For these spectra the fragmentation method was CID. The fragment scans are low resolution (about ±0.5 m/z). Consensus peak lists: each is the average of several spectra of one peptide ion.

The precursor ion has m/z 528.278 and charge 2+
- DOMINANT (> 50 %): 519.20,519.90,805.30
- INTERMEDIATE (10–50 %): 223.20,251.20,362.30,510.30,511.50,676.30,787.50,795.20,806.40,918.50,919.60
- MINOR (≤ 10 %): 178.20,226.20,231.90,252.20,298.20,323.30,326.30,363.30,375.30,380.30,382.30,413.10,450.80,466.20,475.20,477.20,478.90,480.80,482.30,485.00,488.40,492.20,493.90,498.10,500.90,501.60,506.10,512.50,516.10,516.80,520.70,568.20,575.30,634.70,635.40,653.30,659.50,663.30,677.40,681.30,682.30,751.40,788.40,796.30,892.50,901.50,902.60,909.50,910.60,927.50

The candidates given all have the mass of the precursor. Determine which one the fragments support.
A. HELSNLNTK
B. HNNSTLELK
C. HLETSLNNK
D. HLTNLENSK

Option C, HLETSLNNK.

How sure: 99%
Assigned peaks:
a2 223.20
b2 251.20
b3-H2O 362.30
b3-H2O isotope 363.30
y3 375.30
p-H2O²⁺ 519.20
b5 568.20
y5 575.30
b6-H2O 663.30
y6 676.30
y6 isotope 677.40
b6 681.30
b6 isotope 682.30
y7-H2O 787.50
y7-H2O isotope 788.40
b7 795.20
b7 isotope 796.30
y7 805.30
y7 isotope 806.40
y8-NH3 901.50
b8 909.50
y8 918.50
y8 isotope 919.60